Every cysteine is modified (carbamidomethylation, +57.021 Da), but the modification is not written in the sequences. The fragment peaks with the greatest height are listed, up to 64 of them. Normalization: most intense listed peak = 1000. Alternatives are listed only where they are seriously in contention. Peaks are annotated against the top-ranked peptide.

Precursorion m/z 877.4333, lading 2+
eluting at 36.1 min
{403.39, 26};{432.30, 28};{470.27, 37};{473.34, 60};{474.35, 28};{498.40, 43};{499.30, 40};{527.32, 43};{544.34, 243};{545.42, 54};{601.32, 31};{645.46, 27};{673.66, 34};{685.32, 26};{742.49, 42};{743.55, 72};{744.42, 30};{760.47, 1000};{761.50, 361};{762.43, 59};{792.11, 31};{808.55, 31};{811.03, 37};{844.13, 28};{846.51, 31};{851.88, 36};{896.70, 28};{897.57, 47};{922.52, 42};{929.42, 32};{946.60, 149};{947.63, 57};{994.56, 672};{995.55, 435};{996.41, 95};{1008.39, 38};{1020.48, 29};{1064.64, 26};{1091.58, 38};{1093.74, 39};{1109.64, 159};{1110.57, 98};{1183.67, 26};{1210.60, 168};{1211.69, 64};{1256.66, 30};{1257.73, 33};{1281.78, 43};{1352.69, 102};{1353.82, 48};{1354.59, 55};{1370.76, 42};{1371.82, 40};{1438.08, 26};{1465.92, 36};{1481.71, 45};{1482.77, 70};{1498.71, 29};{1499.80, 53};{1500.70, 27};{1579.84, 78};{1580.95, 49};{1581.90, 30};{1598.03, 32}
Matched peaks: 473.34 y4, 544.34 y5 +A, 760.47 y7 +SE, 946.60 y9 +AD, 1109.64 y10 +Y, 1256.66 y11 +F, 1370.76 y12 +N, 1498.71 y13 +Q, 498.40 b4, 645.46 b5 +F, 808.55 b6 +Y, 994.56 b8 +AD, 1210.60 b10 +SE, 1281.78 b11 +A, 1352.69 b12 +A, 1465.92 b13 +I, 1579.84 b14 +N, 527.32 y5-NH3, 742.49 y7-H2O, 929.42 y9-NH3, 1091.58 y10-H2O, 1481.71 y13-NH3, 1064.64 b9-NH3, 470.27 a4, 545.42 y5 M+1, 761.50 y7 M+1, 947.63 y9 M+1, 995.55 b8 M+1, 1110.57 y10 M+1, 1211.69 b10 M+1, 1353.82 b12 M+1, 1371.82 y12 M+1, 1580.95 b14 M+1
Peptide: VRQNFYADSEAAINR (prob. 0.99)
Modifications: none | Molecular formula: C75H116N24O25 | Matched intensity: 78% | Bonds covered: 11 of 14 | Measured neutral mass: 1752.852 Da | Order not shown by the fragments: V1-R2, A7-D8, S9-E10

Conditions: Derived from Sus scrofa domesticus. For digestion, trypsin was used. Setup: LTQ Orbitrap Velos, CID. Low-resolution MS/MS; allow 0.5 m/z on fragment masses.